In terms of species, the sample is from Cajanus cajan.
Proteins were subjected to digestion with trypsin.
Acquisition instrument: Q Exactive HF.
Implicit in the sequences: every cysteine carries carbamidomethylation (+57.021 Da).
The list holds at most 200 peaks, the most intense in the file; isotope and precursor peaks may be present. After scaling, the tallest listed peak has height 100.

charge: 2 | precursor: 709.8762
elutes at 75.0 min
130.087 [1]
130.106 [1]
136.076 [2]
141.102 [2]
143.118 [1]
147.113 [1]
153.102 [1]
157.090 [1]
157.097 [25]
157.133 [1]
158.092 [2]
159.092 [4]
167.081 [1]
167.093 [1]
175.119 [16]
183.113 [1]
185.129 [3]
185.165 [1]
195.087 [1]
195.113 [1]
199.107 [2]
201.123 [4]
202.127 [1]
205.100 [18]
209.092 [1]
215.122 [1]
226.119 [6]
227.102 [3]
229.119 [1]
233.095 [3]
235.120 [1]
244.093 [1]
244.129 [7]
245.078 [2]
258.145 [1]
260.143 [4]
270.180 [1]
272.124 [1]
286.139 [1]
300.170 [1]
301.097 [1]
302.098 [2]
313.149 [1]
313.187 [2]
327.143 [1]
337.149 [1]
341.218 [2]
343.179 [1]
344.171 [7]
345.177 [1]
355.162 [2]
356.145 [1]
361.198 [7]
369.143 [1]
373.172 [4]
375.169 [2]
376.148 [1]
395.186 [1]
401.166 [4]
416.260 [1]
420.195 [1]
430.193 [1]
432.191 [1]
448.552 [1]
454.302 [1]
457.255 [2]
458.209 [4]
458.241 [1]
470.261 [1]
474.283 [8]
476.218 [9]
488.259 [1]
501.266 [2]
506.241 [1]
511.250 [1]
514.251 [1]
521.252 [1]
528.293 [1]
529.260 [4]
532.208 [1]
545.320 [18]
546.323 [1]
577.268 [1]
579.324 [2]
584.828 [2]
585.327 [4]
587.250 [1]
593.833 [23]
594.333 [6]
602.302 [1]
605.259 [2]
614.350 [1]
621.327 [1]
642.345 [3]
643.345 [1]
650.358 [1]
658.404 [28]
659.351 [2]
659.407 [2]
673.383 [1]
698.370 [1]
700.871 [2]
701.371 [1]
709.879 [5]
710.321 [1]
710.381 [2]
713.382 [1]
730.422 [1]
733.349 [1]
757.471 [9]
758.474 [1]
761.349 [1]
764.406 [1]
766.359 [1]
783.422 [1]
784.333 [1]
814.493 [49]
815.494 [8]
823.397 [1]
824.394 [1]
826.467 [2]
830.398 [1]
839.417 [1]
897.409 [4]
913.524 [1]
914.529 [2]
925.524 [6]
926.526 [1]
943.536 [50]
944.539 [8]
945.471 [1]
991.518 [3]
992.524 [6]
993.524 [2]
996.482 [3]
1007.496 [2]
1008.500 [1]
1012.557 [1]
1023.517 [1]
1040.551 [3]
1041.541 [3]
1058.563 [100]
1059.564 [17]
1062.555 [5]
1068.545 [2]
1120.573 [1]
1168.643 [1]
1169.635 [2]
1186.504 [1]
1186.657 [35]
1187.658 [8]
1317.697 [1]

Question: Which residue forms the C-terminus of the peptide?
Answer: R, that is, arginine.

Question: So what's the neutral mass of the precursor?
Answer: Take the m/z, subtract 1.00728, multiply what remains by 2, and you get 1417.738 Da.

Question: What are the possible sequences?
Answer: {"TMKDEGVIALWR": "99%"}

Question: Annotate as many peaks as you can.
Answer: 1058.563: b10+, 943.536: y8+, 814.493: y7+, 1186.657: y10+, 658.404: y5+, 157.097: internal-GV, 593.833: y10++, 545.320: y4+, 205.100: a2+, 1059.564: b10+ iso1, 175.119: y1+, 757.471: y6+, 476.218: b4+, 474.283: y3+, 1187.658: y10+ iso1, 815.494: y7+ iso1, 944.539: y8+ iso1, 344.171: y2-NH3+, 361.198: y2+, 244.129: internal-KD, 594.333: y10++ iso1, 925.524: y8-H2O+, 709.879: p++, 260.143: internal-MK, 458.209: b4-H2O+, 159.092: immonium W, 373.172: internal-KDE, 401.166: internal-DEGV, 1040.551: b10-H2O+, 233.095: b2+, 185.129: internal-IA, 659.407: y5+ iso1, 605.259: b5+, 355.162: internal-KDE-H2O, 302.098: internal-DEG, 158.092: y1-NH3+, 341.218: internal-GVIA, 457.255: y3-NH3+, 584.828: y10-H2O++, 659.351: y11++, 710.381: p++ iso1, 700.871: p-H2O++, 375.169: internal-MKD, 1169.635: y10-NH3+, 245.078: internal-DE, 528.293: y4-NH3+, 761.349: b7+, 945.471: b9+, 758.474: y6+ iso1, 157.133: internal-IA-CO, 343.179: b3-H2O+, 1317.697: y11+, 270.180: internal-GVI, 577.268: a5+, 430.193: internal-KDEG, 587.250: b5-H2O+, 546.323: y4+ iso1, 1168.643: y10-H2O+, 345.177: y2-NH3+ iso1, 926.526: y8-H2O+ iso1, 701.371: p-H2O++ iso1, 286.139: internal-EGV, 300.170: internal-LW
Probably co-isolated: IGPNEPSQLAINENAYGLAR (3+, m/z 709.70): 416.260: y4+, 511.250: b5+, 579.324: y5+, 650.358: y6+, 764.406: y7+, 823.397: b8+, 1007.496: y9+, 1120.573: y10+